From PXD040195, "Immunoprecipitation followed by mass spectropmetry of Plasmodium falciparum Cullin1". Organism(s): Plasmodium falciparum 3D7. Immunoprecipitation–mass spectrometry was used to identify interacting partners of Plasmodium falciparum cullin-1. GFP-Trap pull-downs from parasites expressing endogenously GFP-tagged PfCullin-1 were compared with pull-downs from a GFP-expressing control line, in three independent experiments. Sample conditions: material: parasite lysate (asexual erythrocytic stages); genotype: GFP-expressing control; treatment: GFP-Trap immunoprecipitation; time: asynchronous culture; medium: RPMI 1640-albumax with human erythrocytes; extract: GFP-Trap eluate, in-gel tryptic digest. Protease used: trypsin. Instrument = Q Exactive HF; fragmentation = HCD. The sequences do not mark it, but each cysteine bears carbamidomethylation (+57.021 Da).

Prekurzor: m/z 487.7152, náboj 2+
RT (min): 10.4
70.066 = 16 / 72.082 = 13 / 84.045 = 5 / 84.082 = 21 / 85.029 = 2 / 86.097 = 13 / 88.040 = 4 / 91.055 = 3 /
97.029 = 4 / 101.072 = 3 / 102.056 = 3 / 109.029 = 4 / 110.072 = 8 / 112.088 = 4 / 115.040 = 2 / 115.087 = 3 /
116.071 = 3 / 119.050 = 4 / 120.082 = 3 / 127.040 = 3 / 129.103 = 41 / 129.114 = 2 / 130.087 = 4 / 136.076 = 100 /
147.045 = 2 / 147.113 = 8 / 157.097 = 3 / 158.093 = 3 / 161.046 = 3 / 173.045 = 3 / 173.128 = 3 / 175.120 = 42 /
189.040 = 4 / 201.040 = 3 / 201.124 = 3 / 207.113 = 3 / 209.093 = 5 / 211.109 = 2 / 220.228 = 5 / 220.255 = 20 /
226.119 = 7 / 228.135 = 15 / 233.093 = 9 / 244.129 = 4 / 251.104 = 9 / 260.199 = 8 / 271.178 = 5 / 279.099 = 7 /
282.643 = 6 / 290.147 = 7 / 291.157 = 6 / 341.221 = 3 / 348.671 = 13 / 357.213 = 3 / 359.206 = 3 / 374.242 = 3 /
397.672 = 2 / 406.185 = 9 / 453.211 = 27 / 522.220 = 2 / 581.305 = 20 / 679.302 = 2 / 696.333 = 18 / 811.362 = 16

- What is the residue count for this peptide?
  7 residues in total.

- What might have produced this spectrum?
  YDDKYDR
Confidence: 0.99

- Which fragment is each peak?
  175.120 -> y1; 290.147 -> y2; 453.211 -> y3; 581.305 -> y4; 291.157 -> y4^2+; 696.333 -> y5; 348.671 -> y5^2+; 811.362 -> y6; 406.185 -> y6^2+; 279.099 -> b2; 522.220 -> b4; 158.093 -> y1-NH3; 282.643 -> y4-NH3^2+; 679.302 -> y5-NH3; 397.672 -> y6-NH3^2+; 251.104 -> a2; 244.129 -> internal-DK; 84.082 -> immonium K-NH3; 88.040 -> immonium D; 112.088 -> immonium R-NH3; 129.114 -> immonium R; 136.076 -> immonium Y